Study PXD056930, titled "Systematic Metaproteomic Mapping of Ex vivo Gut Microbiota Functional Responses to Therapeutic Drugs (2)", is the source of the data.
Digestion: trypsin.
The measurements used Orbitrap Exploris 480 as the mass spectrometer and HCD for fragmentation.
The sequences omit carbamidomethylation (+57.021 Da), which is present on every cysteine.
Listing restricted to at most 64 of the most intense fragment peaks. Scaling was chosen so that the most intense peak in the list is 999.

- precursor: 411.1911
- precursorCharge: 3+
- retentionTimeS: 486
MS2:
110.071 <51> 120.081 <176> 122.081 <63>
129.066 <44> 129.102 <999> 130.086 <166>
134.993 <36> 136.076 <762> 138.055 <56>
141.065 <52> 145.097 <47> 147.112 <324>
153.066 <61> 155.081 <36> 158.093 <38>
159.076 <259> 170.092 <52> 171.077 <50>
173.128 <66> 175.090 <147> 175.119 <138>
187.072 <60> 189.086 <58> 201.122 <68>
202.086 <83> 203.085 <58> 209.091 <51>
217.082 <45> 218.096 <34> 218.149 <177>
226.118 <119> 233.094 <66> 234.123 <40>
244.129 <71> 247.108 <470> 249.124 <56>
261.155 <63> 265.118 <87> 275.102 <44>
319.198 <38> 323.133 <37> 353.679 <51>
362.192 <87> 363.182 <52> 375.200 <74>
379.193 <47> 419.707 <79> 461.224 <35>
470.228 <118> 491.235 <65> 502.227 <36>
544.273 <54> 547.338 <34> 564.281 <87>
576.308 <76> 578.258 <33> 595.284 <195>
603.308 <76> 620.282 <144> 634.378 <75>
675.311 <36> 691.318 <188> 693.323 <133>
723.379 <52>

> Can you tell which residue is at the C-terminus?
That is lysine (K).

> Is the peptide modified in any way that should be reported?
No, nothing to report.

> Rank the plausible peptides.
EYTDKGYNNK
Estimated confidence: 0.99
Other possibilities: none

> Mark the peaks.
147.112 -> y1, 261.155 -> y2, 375.200 -> y3, 595.284 -> y5, 723.379 -> y6, 362.192 -> y6^2+, 419.707 -> y7^2+, 470.228 -> y8^2+, 129.102 -> y1-18, 130.086 -> y1-17, 244.129 -> y2-17, 578.258 -> y5-17, 353.679 -> y6-17^2+, 461.224 -> y8-18^2+, 275.102 -> b2-18, 265.118 -> a2, 136.076 -> imm Y

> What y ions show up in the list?
y1, y2, y3, y5, y6, y7 and y8.

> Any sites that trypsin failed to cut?
1, on the C-terminal side of K5.

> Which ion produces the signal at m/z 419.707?
The annotation at m/z 419.707 is y7^2+, which stands for the last 7 residues (DKGYNNK), charge 2+.